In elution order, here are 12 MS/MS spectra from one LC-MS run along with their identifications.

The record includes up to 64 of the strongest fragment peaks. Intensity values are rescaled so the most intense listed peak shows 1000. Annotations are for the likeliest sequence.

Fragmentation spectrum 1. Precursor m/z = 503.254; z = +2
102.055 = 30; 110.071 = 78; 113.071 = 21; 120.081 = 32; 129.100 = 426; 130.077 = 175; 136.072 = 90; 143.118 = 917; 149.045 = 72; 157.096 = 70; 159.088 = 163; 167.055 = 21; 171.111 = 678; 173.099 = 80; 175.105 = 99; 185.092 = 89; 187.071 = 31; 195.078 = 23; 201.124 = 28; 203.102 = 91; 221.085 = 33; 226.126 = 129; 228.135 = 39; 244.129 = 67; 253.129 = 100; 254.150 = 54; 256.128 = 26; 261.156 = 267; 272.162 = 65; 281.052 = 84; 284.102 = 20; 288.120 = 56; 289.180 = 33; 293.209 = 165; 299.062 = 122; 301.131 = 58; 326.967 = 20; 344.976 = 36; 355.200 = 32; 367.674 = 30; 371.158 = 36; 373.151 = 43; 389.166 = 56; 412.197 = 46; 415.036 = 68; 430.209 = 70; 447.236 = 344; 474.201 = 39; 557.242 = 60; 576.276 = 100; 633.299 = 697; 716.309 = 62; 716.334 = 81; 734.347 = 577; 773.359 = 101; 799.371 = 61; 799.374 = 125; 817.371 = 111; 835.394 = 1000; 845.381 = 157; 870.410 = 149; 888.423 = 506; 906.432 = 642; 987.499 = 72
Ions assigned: [(261.156, "y2+ +NK"), (447.236, "y3+ +W"), (576.276, "y4+ +E"), (633.299, "y5+ +G"), (734.347, "y6+ +T"), (367.674, "y6++"), (835.394, "y7+ +T"), (906.432, "y8+ +A"), (171.111, "b2+ +VA"), (272.162, "b3+ +T"), (244.129, "y2-NH3+"), (430.209, "y3-NH3+"), (716.334, "y6-H2O+"), (888.423, "y8-H2O+"), (254.150, "b3-H2O+"), (355.200, "b4-H2O+"), (143.118, "a2+"), (185.092, "int TT-H2O"), (187.071, "int GE"), (203.102, "int TT"), (288.120, "int TGE"), (301.131, "int WN"), (373.151, "int GEW"), (389.166, "int TTGE"), (474.201, "int TGEW"), (102.055, "imm(E)")]
Suggested sequence: VATTGEWNK
Assignment confidence: 0.99
Theoretical neutral mass: 1004.4927 Da | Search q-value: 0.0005 | Residues whose order the peaks leave open: N8-K9

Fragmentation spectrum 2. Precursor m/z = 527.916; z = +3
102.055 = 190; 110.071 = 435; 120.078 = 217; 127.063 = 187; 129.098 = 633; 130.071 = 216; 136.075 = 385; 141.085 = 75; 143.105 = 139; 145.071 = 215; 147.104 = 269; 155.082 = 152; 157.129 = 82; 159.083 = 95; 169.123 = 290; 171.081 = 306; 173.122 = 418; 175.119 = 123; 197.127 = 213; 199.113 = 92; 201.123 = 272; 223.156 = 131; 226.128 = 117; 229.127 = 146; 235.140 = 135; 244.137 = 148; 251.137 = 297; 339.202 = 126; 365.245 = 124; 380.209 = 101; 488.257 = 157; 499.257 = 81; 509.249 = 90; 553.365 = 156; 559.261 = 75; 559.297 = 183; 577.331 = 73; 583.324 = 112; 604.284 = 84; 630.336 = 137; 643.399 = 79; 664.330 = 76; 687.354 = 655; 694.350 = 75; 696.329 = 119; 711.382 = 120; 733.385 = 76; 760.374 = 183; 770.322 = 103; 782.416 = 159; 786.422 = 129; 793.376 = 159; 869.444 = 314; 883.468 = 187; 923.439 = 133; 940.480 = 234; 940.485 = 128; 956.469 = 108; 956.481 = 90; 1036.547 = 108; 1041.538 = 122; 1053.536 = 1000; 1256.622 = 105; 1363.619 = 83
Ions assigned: [(175.119, "y1+ +R"), (604.284, "y4+ +EYH"), (760.374, "y6+ +GV"), (923.439, "y7+ +Y"), (201.123, "b2+ +SI"), (102.055, "imm(E)"), (110.071, "imm(H)"), (136.075, "imm(Y)")]
Suggested sequence: SIQDSQYGVEYHR
Assignment confidence: 0.90
Theoretical neutral mass: 1580.7219 Da | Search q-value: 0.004 | Residues whose order the peaks leave open: S1-I2, Q3-Q6, G8-V9, E10-H12

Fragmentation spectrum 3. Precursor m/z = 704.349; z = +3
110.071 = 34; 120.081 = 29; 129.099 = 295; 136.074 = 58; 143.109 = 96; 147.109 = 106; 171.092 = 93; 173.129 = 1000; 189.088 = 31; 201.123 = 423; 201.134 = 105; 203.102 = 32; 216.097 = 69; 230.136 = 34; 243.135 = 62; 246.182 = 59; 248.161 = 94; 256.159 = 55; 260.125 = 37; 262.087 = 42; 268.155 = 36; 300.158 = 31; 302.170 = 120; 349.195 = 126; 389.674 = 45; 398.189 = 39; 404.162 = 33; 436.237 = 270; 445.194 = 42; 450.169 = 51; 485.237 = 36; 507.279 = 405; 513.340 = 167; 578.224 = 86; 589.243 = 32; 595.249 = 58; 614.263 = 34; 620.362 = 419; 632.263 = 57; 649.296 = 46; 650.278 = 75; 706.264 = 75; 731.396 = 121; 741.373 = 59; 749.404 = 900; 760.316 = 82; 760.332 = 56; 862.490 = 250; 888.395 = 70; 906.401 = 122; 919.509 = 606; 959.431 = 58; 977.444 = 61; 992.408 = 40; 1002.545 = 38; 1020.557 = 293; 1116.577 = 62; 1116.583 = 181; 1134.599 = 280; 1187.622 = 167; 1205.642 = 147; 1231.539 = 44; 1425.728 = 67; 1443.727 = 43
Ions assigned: [(248.161, "y2+ +TK"), (436.237, "y4+ +ST"), (507.279, "y5+ +A"), (620.362, "y6+ +I"), (749.404, "y7+ +E"), (862.490, "y8+ +I"), (919.509, "y9+ +G"), (1020.557, "y10+ +T"), (1134.599, "y11+ +N"), (1205.642, "y12+ +A"), (201.123, "b2+ +SL"), (302.170, "b3+ +T"), (650.278, "b6+ +SNM[Oxidation]"), (906.401, "b8+ +QQ"), (977.444, "b9+ +A"), (731.396, "y7-H2O+"), (1002.545, "y10-H2O+"), (1116.583, "y11-H2O+"), (1187.622, "y12-H2O+"), (1443.727, "y14-H2O+"), (485.237, "b5-H2O+"), (632.263, "b6-H2O+"), (760.332, "b7-H2O+"), (888.395, "b8-H2O+"), (959.431, "b9-H2O+"), (1231.539, "b12-H2O+"), (173.129, "a2+"), (189.088, "int TS"), (203.102, "int TT"), (216.097, "int NT"), (243.135, "int IE"), (260.125, "int AST"), (262.087, "int NM[Oxidation]"), (300.158, "int GIE"), (404.162, "int M[Oxidation]QQ")]
Suggested sequence: SLTSNM[Oxidation]QQANTGIEIASTTK
Assignment confidence: 0.99
Theoretical neutral mass: 2110.0212 Da | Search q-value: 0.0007 | Residues whose order the peaks leave open: S1-L2, S4-M6, S17-T18, T19-K20

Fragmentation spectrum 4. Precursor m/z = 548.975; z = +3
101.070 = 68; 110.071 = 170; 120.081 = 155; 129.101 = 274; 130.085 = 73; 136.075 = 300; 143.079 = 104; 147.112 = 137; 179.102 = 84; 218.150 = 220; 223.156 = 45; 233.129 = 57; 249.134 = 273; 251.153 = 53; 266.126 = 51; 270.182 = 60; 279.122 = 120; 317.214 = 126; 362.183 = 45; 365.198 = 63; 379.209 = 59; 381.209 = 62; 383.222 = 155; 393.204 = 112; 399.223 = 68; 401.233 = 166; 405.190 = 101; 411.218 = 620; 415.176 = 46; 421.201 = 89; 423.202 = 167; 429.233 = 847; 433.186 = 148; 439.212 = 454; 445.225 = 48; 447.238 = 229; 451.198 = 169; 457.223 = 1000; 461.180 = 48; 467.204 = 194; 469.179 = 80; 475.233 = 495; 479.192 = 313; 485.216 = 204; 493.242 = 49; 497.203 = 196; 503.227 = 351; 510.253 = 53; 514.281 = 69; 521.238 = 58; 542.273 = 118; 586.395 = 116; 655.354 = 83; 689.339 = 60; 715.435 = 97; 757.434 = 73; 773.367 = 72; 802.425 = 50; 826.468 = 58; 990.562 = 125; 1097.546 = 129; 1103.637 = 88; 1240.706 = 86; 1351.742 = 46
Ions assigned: [(147.112, "y1+ +K"), (218.150, "y2+ +A"), (586.395, "y6+"), (715.435, "y7+ +E"), (990.562, "y9+ +FQ"), (1103.637, "y10+ +L"), (1240.706, "y11+ +H"), (542.273, "b4+"), (655.354, "b5+ +L"), (802.425, "b6+ +F"), (129.101, "y1-H2O+"), (130.085, "y1-NH3+"), (826.468, "y8-NH3+"), (1351.742, "y12-NH3+"), (393.204, "b6-NH3++"), (514.281, "a4+"), (270.182, "int GVL"), (379.209, "int QHL"), (399.223, "int EGVL"), (101.070, "imm(Q)"), (110.071, "imm(H)"), (120.081, "imm(F)"), (136.075, "imm(Y)")]
Suggested sequence: IYQHLFQEGVLVAK
Assignment confidence: 0.99
Theoretical neutral mass: 1643.9035 Da | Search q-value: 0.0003 | Residues whose order the peaks leave open: I1-Q3, G9-V12

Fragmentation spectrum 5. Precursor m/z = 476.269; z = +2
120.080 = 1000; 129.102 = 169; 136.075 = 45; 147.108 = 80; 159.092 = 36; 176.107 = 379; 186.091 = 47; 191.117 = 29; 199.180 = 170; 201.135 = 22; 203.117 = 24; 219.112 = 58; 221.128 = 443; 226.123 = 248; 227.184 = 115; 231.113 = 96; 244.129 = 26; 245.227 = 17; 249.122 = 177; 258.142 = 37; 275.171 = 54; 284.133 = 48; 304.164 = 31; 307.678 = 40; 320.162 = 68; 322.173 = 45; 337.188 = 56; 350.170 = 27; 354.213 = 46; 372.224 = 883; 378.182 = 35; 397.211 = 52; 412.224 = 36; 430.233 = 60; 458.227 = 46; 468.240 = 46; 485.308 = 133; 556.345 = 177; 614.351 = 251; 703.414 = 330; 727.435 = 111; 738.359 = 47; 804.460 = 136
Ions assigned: [(275.171, "y2+ +QK"), (372.224, "y3+ +P"), (485.308, "y4+ +L"), (556.345, "y5+ +A"), (703.414, "y6+ +F"), (804.460, "y7+ +T"), (249.122, "b2+ +FT"), (129.102, "y1-H2O+"), (258.142, "y2-NH3+"), (354.213, "y3-H2O+"), (231.113, "b2-H2O+"), (378.182, "b3-H2O+"), (221.128, "a2+"), (191.117, "int FA-CO"), (219.112, "int FA"), (320.162, "int TFA"), (120.080, "imm(F)")]
Suggested sequence: FTFALPQK
Assignment confidence: 0.99
Theoretical neutral mass: 950.5226 Da | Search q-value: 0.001 | Residues whose order the peaks leave open: Q7-K8

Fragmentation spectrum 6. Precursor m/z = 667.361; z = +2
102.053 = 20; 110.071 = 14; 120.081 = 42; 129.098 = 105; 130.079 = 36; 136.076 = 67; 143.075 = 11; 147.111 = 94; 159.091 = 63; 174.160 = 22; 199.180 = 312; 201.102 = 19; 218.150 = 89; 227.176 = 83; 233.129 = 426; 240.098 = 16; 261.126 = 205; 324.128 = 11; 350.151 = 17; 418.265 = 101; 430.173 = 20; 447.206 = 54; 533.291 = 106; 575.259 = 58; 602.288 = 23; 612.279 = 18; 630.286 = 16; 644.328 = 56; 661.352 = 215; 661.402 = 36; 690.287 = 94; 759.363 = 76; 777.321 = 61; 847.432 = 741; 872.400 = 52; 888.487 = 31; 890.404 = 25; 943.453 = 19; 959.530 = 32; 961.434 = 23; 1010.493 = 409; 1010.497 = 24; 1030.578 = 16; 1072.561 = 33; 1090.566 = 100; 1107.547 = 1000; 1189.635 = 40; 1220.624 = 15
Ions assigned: [(147.111, "y1+ +K"), (218.150, "y2+ +A"), (418.265, "y4+ +SI"), (533.291, "y5+ +D"), (661.352, "y6+ +Q"), (847.432, "y7+ +W"), (1010.493, "y8+ +Y"), (1107.547, "y9+ +P"), (1220.624, "y10+ +L"), (227.176, "b2+ +LL"), (644.328, "y6-NH3+"), (199.180, "a2+"), (233.129, "int PY-CO"), (261.126, "int PY"), (350.151, "int YW"), (430.173, "int WQD"), (447.206, "int PYW"), (575.259, "int PYWQ"), (690.287, "int PYWQD"), (777.321, "int PYWQDS"), (136.076, "imm(Y)"), (159.091, "imm(W)")]
Suggested sequence: LLPYWQDSIAK
Assignment confidence: 0.99
Theoretical neutral mass: 1332.7078 Da | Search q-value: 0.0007 | Residues whose order the peaks leave open: S8-I9

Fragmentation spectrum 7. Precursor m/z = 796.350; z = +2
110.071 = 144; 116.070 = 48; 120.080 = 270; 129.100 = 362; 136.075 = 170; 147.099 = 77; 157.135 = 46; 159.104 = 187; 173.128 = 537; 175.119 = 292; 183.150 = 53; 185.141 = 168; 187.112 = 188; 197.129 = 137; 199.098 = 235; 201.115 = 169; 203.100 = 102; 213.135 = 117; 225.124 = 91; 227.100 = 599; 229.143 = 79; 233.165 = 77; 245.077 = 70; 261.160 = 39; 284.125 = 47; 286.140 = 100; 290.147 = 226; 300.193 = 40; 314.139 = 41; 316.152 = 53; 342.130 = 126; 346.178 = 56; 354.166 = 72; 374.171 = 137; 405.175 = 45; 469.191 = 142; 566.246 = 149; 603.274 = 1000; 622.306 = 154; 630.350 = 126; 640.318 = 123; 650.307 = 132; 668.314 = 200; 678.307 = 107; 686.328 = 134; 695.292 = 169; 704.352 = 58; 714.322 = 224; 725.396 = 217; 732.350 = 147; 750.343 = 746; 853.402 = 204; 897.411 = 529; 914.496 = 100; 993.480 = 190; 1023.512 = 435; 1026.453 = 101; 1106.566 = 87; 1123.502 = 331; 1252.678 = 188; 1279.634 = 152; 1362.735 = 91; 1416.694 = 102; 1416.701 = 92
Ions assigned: [(175.119, "y1+ +R"), (290.147, "y2+ +D"), (405.175, "y3+ +D"), (603.274, "y5+ +PT"), (750.343, "y6+ +F"), (897.411, "y7+ +F"), (1026.453, "y8+ +E"), (1123.502, "y9+ +P"), (225.124, "b2+ +[Gln->pyro-Glu]-QL"), (354.166, "b3+ +E"), (469.191, "b4+ +D"), (566.246, "b5+ +P"), (695.292, "b6+ +E"), (197.129, "a2+"), (342.130, "int EDP"), (346.178, "int FPT"), (374.171, "int PEF"), (120.080, "imm(F)")]
Suggested sequence: [Gln->pyro-Glu]-QLEDPEFFPTDDR
Assignment confidence: 0.99
Theoretical neutral mass: 1590.6838 Da | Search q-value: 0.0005 | Residues whose order the peaks leave open: Q1-L2, P9-T10

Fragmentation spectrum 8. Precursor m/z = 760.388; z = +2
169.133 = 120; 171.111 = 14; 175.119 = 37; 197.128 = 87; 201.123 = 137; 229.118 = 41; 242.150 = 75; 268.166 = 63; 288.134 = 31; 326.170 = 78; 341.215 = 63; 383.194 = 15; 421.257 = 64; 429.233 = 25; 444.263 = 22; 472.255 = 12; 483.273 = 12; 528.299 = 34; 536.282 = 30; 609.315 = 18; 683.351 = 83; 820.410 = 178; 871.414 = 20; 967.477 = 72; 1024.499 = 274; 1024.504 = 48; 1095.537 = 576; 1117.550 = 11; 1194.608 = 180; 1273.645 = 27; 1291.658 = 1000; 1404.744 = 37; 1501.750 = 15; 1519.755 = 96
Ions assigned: [(175.119, "y1+ +R"), (421.257, "y3+ +FV"), (536.282, "y4+ +D"), (683.351, "y5+ +F"), (820.410, "y6+ +H"), (967.477, "y7+ +F"), (1024.499, "y8+ +G"), (1095.537, "y9+ +A"), (1194.608, "y10+ +V"), (1291.658, "y11+ +P"), (1404.744, "y12+ +L"), (229.118, "b2+ +DL"), (326.170, "b3+ +P"), (1273.645, "y11-H2O+"), (201.123, "a2+"), (169.133, "int PV-CO"), (171.111, "int VA"), (197.128, "int PV"), (268.166, "int PVA"), (472.255, "int PVAGF"), (609.315, "int PVAGFH")]
Suggested sequence: DLPVAGFHFDFVR
Assignment confidence: 0.99
Theoretical neutral mass: 1518.7619 Da | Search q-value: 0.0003 | Residues whose order the peaks leave open: F11-V12

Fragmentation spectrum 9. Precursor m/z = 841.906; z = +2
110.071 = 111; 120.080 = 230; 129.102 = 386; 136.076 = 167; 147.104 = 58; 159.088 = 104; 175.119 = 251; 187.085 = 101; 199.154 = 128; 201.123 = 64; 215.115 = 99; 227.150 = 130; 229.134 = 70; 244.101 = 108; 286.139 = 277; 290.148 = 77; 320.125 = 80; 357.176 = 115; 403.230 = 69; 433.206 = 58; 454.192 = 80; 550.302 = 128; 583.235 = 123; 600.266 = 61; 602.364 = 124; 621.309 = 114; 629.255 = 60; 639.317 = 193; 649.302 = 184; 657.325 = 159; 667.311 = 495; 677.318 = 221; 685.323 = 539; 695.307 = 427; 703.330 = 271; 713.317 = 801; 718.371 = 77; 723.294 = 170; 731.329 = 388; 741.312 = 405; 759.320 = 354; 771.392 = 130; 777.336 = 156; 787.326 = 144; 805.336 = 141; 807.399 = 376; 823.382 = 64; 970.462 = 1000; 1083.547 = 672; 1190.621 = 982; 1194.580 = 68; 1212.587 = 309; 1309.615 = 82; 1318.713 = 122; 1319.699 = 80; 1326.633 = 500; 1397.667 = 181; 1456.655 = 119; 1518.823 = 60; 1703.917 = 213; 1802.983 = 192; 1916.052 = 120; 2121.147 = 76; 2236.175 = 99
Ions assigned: [(175.119, "y1+ +R"), (290.148, "y2+ +D"), (403.230, "y3+ +L"), (550.302, "y4+ +F"), (807.399, "y6+ +EQ"), (970.462, "y7+ +Y"), (1083.547, "y8+ +L"), (1212.587, "y9+ +E"), (1326.633, "y10+ +N"), (1397.667, "y11+ +A"), (286.139, "b3+ +GDL"), (357.176, "b4+ +A"), (600.266, "b6+ +NE"), (1194.580, "y9-H2O+"), (1309.615, "y10-NH3+"), (454.192, "b5-NH3+"), (583.235, "b6-NH3+"), (120.080, "imm(F)"), (136.076, "imm(Y)")]
Suggested sequence: GDLANELYEQFLDR
Assignment confidence: 0.99
Theoretical neutral mass: 1681.7948 Da | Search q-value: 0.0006 | Residues whose order the peaks leave open: G1-L3, E9-Q10

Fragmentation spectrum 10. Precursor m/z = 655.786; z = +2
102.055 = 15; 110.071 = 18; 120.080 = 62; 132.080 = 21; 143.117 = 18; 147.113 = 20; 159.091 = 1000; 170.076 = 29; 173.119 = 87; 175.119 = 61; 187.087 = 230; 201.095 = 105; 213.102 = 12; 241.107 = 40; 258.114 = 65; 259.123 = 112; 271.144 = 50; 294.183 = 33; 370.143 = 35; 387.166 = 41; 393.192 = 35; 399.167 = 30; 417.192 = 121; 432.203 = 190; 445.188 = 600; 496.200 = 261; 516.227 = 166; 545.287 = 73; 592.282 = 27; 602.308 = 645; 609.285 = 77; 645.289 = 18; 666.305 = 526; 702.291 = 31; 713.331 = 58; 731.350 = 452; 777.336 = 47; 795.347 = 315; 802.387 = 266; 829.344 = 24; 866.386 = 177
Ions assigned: [(175.119, "y1+ +R"), (393.192, "y3+ +AM[Oxidation]"), (496.200, "y4+ +C"), (609.285, "y5+ +I"), (666.305, "y6+ +G"), (795.347, "y7+ +E"), (866.386, "y8+ +A"), (445.188, "b3+ +[Gln->pyro-Glu]-QFW"), (516.227, "b4+ +A"), (702.291, "b6+ +EG"), (432.203, "y4-CH4SO+"), (545.287, "y5-CH4SO+"), (602.308, "y6-CH4SO+"), (731.350, "y7-CH4SO+"), (777.336, "y7-H2O+"), (802.387, "y8-CH4SO+"), (417.192, "a3+"), (387.166, "int WAE"), (102.055, "imm(E)"), (120.080, "imm(F)"), (159.091, "imm(W)")]
Suggested sequence: [Gln->pyro-Glu]-QFWAEGICAM[Oxidation]R
Assignment confidence: 0.99
Theoretical neutral mass: 1309.5584 Da | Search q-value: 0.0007 | Residues whose order the peaks leave open: Q1-W3, A9-M10

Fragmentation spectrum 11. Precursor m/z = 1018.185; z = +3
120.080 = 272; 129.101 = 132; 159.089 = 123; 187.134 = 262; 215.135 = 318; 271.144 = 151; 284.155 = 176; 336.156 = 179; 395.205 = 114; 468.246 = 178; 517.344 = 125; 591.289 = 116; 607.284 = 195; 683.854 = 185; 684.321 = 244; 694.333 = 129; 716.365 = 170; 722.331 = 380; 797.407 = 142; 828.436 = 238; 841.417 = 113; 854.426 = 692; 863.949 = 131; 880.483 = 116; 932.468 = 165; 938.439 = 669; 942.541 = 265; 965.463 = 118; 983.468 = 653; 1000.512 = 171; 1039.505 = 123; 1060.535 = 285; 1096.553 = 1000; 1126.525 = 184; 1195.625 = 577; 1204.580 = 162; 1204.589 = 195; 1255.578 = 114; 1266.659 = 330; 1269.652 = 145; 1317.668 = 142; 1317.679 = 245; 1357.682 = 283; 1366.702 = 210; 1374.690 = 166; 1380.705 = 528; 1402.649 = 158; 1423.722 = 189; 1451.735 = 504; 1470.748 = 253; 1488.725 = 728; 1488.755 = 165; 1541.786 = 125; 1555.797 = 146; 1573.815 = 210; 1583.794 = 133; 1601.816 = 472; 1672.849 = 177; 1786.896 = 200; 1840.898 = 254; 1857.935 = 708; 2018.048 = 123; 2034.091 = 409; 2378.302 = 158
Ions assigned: [(468.246, "y4+"), (684.321, "y6+ +TD"), (797.407, "y7+ +L"), (854.426, "y8+ +G"), (983.468, "y9+ +E"), (1096.553, "y10+ +I"), (1195.625, "y11+ +V"), (1266.659, "y12+ +A"), (1380.705, "y13+ +N"), (1451.735, "y14+ +A"), (722.331, "b6+"), (932.468, "b8+ +PL"), (1060.535, "b9+ +Q"), (1204.580, "b11+ +SG"), (1317.668, "b12+ +I"), (1374.690, "b13+ +G"), (1488.725, "b14+ +N"), (1601.816, "b15+ +I"), (1672.849, "b16+ +A"), (1786.896, "b17+ +N"), (1857.935, "b18+ +A"), (129.101, "y1-H2O+"), (965.463, "y9-H2O+"), (1583.794, "b15-H2O+"), (1840.898, "b18-NH3+"), (694.333, "a6+"), (1573.815, "a15+"), (591.289, "int PENLH"), (120.080, "imm(F)")]
Suggested sequence: MPENLHPLQSGIGNIANAVIEGLTDSSFK
Assignment confidence: 0.99
Theoretical neutral mass: 3051.5335 Da | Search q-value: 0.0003 | Residues whose order the peaks leave open: M1-H6, P7-L8, S10-G11, T24-D25, S26-K29

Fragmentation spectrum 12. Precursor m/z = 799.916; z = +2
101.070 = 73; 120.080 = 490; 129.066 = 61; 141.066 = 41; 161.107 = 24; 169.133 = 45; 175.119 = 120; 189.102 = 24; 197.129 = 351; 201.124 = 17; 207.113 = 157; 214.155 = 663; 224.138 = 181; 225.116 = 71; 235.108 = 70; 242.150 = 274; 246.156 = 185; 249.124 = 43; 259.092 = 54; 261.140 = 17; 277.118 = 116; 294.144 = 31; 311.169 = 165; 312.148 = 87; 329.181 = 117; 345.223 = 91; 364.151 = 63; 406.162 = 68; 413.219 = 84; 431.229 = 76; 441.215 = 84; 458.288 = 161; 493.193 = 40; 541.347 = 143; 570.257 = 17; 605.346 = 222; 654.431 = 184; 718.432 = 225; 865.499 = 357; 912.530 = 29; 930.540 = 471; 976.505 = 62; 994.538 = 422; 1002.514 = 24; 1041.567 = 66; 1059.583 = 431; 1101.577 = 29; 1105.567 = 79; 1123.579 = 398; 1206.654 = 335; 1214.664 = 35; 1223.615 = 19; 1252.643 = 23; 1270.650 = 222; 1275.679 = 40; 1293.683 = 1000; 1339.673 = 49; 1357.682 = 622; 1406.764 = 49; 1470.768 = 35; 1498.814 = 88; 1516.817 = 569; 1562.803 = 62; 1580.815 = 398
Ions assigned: [(175.119, "y1+ +R"), (246.156, "y2+ +A"), (345.223, "y3+ +V"), (605.346, "y5+ +M[Oxidation]L"), (718.432, "y6+ +I"), (865.499, "y7+ +F"), (994.538, "y8+ +E"), (1123.579, "y9+ +E"), (1270.650, "y10+ +F"), (1357.682, "y11+ +S"), (1470.768, "y12+ +L"), (242.150, "b2+ +QL"), (329.181, "b3+ +S"), (541.347, "y5-CH4SO+"), (654.431, "y6-CH4SO+"), (930.540, "y8-CH4SO+"), (1059.583, "y9-CH4SO+"), (1105.567, "y9-H2O+"), (1206.654, "y10-CH4SO+"), (1252.643, "y10-H2O+"), (1293.683, "y11-CH4SO+"), (1339.673, "y11-H2O+"), (1406.764, "y12-CH4SO+"), (224.138, "b2-H2O+"), (311.169, "b3-H2O+"), (101.070, "a1+"), (214.155, "a2+"), (201.124, "int LS"), (207.113, "int SF-CO"), (235.108, "int SF"), (249.124, "int FE-CO"), (259.092, "int EE"), (277.118, "int FE"), (364.151, "int SFE"), (406.162, "int FEE"), (431.229, "int M[Oxidation]LVA"), (493.193, "int SFEE"), (120.080, "imm(F)")]
Suggested sequence: QLSFEEFIM[Oxidation]LVAR
Assignment confidence: 0.99
Theoretical neutral mass: 1597.8174 Da | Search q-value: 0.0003 | Residues whose order the peaks leave open: M9-L10

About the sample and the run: Digestion enzyme: trypsin.